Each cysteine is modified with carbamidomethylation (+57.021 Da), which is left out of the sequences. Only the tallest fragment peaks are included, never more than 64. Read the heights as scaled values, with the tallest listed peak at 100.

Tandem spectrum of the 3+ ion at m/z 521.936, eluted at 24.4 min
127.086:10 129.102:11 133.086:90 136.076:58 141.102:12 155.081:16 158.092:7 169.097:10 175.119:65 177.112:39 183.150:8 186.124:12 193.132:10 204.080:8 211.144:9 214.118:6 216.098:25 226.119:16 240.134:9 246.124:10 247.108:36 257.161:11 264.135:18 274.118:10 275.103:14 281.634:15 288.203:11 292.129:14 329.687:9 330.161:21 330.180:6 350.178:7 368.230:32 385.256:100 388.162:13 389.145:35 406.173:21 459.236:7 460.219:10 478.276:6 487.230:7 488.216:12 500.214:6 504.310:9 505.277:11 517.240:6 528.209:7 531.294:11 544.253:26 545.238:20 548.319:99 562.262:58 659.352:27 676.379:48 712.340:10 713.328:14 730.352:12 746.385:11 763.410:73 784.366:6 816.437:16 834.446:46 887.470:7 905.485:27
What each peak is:
175.119 → y1
288.203 → y2
385.256 → y3
193.132 → y3++
548.319 → y4
676.379 → y5
763.410 → y6
834.446 → y7
905.485 → y8
292.129 → b2
406.173 → b3
562.262 → b5
730.352 → b7
158.092 → y1-NH3
368.230 → y3-NH3
531.294 → y4-NH3
659.352 → y5-NH3
330.180 → y5-NH3++
746.385 → y6-NH3
816.437 → y7-H2O
887.470 → y8-H2O
274.118 → b2-H2O
275.103 → b2-NH3
388.162 → b3-H2O
389.145 → b3-NH3
487.230 → b4-H2O
488.216 → b4-NH3
544.253 → b5-H2O
545.238 → b5-NH3
712.340 → b7-H2O
713.328 → b7-NH3
784.366 → b8-NH3
264.135 → a2
127.086 → int. GP-CO
141.102 → int. PA-CO
155.081 → int. GP
169.097 → int. PA
183.150 → int. PL-CO
186.124 → int. NV-CO
211.144 → int. PL
214.118 → int. NV
216.098 → int. SQ
226.119 → int. GPA
240.134 → int. PAA
136.076 → imm(Y)
Putative peptide: QYNVGPAASQYPLR (prob. 99%)
Modified residues: none
Chemical formula: C70H106N20O21
Explained intensity: 77%
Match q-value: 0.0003
Residues the ladder does not order: Q1-Y2, V4-G5

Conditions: Enzyme used for proteolysis: trypsin. Measured on Q Exactive.